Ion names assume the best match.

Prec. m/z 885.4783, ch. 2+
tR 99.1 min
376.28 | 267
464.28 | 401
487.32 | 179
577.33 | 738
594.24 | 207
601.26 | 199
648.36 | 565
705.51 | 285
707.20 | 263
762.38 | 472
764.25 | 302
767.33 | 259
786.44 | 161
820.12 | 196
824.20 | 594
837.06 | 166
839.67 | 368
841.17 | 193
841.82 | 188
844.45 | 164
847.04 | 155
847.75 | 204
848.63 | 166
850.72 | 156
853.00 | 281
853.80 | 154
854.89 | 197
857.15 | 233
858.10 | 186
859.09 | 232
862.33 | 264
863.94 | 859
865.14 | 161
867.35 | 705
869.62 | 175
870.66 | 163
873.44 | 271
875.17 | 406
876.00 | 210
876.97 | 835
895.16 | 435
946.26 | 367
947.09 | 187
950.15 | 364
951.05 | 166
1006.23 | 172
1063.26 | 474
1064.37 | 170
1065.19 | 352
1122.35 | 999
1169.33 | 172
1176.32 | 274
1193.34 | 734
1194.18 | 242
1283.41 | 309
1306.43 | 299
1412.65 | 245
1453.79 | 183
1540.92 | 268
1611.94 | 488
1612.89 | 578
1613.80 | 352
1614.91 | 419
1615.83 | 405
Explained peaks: 376.28 = y1; 767.33 = y4; 824.20 = y5; 895.16 = y6; 1065.19 = y8; 1122.35 = y9; 1193.34 = y10; 1306.43 = y11; 464.28 = b2; 577.33 = b3; 648.36 = b4; 762.38 = b6; 875.17 = b7; 946.26 = b8; 1176.32 = y10-NH3; 857.15 = b7-H2O; 876.00 = b7 M+1; 947.09 = b8 M+1; 1194.18 = y10 M+1
Peptide: (tmt)-SFLAGGIAGC(cam)C(cam)AK(tmt) - very high
Mods: a TMT 6/10/11-plex tag on the N-terminus, carbamidomethylation on C10, carbamidomethylation on C11 and a TMT 6/10/11-plex tag on K13; Monoisotopic mass: 1768.9370 Da; Mass error: +2.9 ppm; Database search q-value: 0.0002; Protein match: Solute carrier family 25 member 16 (SLC25A16, P16260); Position in protein: 39-51; Protein's organism: Homo sapiens; Observed mass: 1768.942 Da; Residues the ladder does not order: S1-F2, C10-A12

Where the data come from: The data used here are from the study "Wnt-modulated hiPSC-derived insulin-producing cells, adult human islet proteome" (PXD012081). The sample analysed here came from Homo sapiens. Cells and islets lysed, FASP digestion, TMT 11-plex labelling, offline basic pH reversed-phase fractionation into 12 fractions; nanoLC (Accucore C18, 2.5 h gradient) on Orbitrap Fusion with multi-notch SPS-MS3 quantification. Sample conditions: run type: fraction series; material: hiPSC-derived pancreatic endocrine cells and adult pancreatic islets (mixed in TMT pool); extract: basic pH reversed-phase peptide fraction. Cleavage enzyme: trypsin. Acquired on Orbitrap Fusion with CID. Expect fragment mass errors of up to 0.5 m/z.